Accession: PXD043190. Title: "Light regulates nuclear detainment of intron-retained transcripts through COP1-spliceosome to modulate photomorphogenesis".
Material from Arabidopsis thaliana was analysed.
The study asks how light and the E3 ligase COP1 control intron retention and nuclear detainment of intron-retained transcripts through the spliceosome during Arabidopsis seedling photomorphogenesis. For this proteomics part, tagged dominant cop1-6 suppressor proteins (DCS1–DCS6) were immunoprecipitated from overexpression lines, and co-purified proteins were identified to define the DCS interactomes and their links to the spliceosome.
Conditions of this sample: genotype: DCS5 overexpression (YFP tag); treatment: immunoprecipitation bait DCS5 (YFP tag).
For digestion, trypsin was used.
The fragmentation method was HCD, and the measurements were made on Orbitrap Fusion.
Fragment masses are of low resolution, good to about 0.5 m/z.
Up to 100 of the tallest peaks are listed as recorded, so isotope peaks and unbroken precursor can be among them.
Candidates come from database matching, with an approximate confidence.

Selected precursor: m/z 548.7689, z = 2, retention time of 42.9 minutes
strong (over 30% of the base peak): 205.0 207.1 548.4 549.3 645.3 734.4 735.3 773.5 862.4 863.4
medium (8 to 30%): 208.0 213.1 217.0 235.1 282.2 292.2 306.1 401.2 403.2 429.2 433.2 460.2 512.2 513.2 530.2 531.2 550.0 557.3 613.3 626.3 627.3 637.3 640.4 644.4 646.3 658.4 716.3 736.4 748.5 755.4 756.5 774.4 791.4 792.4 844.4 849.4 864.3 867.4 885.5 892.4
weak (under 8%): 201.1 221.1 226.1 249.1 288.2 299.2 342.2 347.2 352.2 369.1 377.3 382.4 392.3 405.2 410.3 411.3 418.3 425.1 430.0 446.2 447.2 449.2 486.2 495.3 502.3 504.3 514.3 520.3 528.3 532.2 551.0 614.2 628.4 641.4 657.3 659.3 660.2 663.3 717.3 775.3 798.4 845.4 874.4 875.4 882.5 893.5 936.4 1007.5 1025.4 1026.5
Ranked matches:
- AYKPPSFTDA | 99%
Modified residues: none
Formula: C51H73N11O16
Precursor error: -0.4 ppm
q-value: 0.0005
Neutral mass: 1095.523 Da
Specificity: one end was not made by the enzyme
Ion assignments: y2 = 205.0, y3 = 306.1, y6 = 637.3, y7 = 734.4, y8 = 862.4, y9 = 1025.4, b2 = 235.1, b4 = 460.2, b5 = 557.3, b6 = 644.4, b7 = 791.4, b8 = 892.4, y3-H2O = 288.2, y7-H2O = 716.3, y8-H2O = 844.4, b2-H2O = 217.0, b6-H2O = 626.3, b6-NH3 = 627.3, b7-H2O = 773.5, b8-H2O = 874.4, a2 = 207.1, b6-NH3 iso1 = 628.4, y7-H2O iso1 = 717.3, y7 iso1 = 735.3, b7 iso1 = 792.4, y8 iso1 = 863.4, b8 iso1 = 893.5, y9 iso1 = 1026.5